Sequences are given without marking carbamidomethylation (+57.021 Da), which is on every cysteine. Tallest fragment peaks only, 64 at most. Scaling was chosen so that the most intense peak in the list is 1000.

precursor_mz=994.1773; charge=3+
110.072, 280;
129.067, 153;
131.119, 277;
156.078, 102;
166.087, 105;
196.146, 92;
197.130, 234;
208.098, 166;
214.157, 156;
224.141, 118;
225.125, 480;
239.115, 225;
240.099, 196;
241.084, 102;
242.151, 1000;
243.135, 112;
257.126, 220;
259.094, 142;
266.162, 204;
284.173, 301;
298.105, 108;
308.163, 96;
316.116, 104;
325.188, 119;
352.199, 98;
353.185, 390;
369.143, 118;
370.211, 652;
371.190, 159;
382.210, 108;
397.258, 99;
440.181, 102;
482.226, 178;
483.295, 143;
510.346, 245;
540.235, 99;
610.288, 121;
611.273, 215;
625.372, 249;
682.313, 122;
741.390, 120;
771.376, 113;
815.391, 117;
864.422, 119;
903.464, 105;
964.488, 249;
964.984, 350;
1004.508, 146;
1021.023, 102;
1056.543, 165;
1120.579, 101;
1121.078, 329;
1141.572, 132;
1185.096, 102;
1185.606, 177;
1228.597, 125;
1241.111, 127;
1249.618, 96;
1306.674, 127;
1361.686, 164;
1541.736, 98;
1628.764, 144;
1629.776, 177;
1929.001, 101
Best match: IQQLEEGAAISIVSGQQSHTYDDLLHK (99%)
Formula: C129H206N36O45
Monoisotopic mass: 2979.4938 Da
Share of listed intensity explained: 75%
Protein's organism: Homo sapiens
Observed mass: 2979.510 Da
Residues the ladder does not order: I1-Q2, G7-A8, S11-I12, G15-Q17, H26-K27
Ions assigned:
242.151	b2
370.211	b3
225.125	b2-NH3
353.185	b3-NH3
964.984	y17++ iso1
1121.078	b21++
284.173	y2
110.072	Imm-H
964.488	y17++
625.372	y5
510.346	y4
239.115	int HT
257.126	int QQ
266.162	y2-H2O
1185.606	y22++ iso1
1629.776	y14 iso1
1056.543	y19++
1361.686	y25-NH3++
214.157	a2
129.067	int GA
1004.508	y8
1628.764	y14
483.295	b4
259.094	int EE
1141.572	y9
1241.111	y23-NH3++
1228.597	y10
741.390	b6
864.422	y15++
224.141	b2-H2O
771.376	y13++
243.135	int LE
298.105	int EEG-H2O
903.464	y7
316.116	int EEG
1185.096	y22++
1021.023	y18++
241.084	int EE-H2O
1120.579	y21++
397.258	y3
352.199	b3-H2O
1541.736	y13
1249.618	y23++

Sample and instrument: The sample was sourced from Homo sapiens. Digestion enzyme: trypsin. Fragmentation by HCD.